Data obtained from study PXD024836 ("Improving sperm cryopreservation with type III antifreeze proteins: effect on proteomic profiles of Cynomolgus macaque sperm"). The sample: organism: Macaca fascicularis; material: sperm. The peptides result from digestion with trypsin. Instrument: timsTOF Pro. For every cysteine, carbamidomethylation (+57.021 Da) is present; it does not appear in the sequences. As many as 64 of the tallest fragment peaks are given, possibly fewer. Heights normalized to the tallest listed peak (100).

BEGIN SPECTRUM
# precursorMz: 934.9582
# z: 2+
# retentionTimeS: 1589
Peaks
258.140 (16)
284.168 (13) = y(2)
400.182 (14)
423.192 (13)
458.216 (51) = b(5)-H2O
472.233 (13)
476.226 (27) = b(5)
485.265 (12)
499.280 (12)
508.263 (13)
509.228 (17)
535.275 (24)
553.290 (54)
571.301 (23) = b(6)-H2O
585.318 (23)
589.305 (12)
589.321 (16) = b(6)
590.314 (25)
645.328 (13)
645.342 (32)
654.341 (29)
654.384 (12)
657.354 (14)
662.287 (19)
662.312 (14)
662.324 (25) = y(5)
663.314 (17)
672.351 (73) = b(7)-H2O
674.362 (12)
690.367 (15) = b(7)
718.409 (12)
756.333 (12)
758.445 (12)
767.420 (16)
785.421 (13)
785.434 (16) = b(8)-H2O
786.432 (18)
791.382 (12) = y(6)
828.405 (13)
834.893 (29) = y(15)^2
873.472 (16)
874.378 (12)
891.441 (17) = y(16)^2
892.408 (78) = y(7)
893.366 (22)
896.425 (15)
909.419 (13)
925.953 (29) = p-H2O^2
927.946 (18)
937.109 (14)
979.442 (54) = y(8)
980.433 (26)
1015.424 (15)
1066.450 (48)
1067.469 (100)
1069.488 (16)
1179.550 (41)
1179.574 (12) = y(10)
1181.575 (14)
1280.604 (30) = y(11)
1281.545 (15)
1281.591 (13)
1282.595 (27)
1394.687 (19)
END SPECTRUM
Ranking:
#1 SLSSTLTLSSTEYQSHK (prob. 99%)
Modified residues: none
Chemical formula: C79H129N21O31
Share of listed intensity explained: 35%
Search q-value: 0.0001
Residues the ladder does not order: S3-T5, L8-S9, Y13-S15, H16-K17